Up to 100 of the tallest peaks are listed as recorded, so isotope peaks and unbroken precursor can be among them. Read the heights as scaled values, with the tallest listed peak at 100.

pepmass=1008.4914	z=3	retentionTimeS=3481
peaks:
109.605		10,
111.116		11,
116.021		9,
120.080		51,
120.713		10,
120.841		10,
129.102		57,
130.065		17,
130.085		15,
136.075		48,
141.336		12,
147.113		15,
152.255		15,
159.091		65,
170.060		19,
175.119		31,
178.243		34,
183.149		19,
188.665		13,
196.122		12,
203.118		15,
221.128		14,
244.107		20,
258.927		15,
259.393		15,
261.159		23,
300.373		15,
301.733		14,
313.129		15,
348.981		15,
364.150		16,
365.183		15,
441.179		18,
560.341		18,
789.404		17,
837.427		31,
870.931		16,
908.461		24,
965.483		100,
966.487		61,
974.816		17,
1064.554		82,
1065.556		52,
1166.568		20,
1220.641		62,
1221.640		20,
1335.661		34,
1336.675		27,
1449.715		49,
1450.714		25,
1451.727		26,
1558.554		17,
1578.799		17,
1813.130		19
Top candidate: WGSTFLFTDIDYKNDGVVGAYWEIAR (fairly confident)
Modified residues: none | Calculated monoisotopic mass: 3022.4501 Da | Explained intensity: 65% | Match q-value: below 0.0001 | Precursor neutral mass: 3022.452 Da | Order not shown by the fragments: W1-G2, S3-L6, F7-D11, G16-V17, Y21-A25
Ion assignments: immonium F = 120.080, immonium Y = 136.075, immonium W = 159.091, y1 = 175.119, b2 = 244.107, FL internal = 261.159, b3-H2O = 313.129, FTD internal = 364.150, y14++ = 789.404, y6 = 837.427, y15++ = 870.931, y7 = 908.461, y8 = 965.483, y8 isotope = 966.487, y9 = 1064.554, y9 isotope = 1065.556, y20++ = 1166.568, y11 = 1220.641, y11 isotope = 1221.640, y12 = 1335.661, y12 isotope = 1336.675, y13 = 1449.715, y13 isotope = 1450.714, y13 2nd isotope = 1451.727

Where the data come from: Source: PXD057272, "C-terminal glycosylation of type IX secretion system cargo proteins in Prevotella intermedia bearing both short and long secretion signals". Sample: Prevotella intermedia ATCC 25611 = DSM 20706. Conditions of this sample: strain: ATCC 25611; medium: brain-heart infusion and tryptic soy broth with hemin, vitamin K and cysteine; time: 24 h growth. Cleaved with trypsin. Instrument for these spectra: Orbitrap Fusion Lumos.